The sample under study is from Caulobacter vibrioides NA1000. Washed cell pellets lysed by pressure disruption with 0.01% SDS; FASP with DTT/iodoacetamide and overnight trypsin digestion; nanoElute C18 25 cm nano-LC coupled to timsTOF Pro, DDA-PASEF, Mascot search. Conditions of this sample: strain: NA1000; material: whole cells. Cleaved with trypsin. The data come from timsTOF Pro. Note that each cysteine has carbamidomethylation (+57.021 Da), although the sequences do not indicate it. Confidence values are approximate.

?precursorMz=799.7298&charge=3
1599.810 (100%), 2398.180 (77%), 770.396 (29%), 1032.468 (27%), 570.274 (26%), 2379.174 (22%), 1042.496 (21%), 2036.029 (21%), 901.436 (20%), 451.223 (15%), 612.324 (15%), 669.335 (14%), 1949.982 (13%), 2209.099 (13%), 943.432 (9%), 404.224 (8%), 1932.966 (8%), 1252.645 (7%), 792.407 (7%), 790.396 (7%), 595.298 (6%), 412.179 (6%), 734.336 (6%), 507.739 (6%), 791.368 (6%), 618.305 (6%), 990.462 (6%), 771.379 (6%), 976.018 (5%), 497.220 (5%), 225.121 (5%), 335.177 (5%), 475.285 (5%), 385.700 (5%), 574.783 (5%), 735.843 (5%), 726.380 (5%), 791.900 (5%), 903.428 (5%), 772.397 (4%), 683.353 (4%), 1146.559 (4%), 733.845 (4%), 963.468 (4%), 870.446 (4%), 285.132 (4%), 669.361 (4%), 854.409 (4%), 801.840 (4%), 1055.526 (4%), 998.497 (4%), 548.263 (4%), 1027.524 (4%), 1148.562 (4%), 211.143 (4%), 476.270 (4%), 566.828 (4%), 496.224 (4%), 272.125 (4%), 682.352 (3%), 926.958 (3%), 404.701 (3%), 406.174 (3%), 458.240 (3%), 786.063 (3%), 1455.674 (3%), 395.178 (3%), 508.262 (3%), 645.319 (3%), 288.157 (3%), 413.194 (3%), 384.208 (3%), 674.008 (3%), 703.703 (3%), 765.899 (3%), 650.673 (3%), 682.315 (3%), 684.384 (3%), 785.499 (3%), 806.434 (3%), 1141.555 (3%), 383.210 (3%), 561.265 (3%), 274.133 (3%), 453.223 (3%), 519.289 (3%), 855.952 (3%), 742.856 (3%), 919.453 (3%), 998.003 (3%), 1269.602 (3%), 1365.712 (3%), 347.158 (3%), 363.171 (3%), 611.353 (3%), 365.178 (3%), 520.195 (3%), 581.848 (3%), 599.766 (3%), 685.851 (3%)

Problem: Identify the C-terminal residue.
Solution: R (arginine).

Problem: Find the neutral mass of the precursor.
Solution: Result 2396.168 Da; calc: (m/z − 1.00728) × 3.

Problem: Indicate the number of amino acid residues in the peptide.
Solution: Peptide length = 22 residues.

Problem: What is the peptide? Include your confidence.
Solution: TSTASPNHFVPIIMMTGHATQR
Reliability: confident, 99%

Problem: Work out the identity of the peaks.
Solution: [(404.224, "y3"), (612.324, "y5"), (669.335, "y6"), (335.177, "y6^2+"), (770.396, "y7"), (385.700, "y7^2+"), (901.436, "y8"), (451.223, "y8^2+"), (1032.468, "y9"), (926.958, "y16^2+"), (1949.982, "y17"), (2209.099, "y20"), (1148.562, "y21^2+"), (943.432, "b9"), (1042.496, "b10"), (570.274, "b11^2+"), (1252.645, "b12"), (1365.712, "b13"), (683.353, "b13^2+"), (458.240, "y4-NH3"), (595.298, "y5-NH3"), (507.739, "y9-H2O^2+"), (792.407, "y14-H2O^2+"), (1932.966, "y17-NH3"), (272.125, "b3-H2O"), (561.265, "b11-H2O^2+"), (618.305, "b12-NH3^2+"), (347.158, "int(STAS)")]

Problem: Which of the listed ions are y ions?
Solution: y3, y5, y6, y7, y8, y9, y16, y17, y20 and y21.

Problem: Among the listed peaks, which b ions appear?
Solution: b9, b10, b11, b12 and b13.

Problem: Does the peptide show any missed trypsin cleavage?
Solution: Zero missed sites.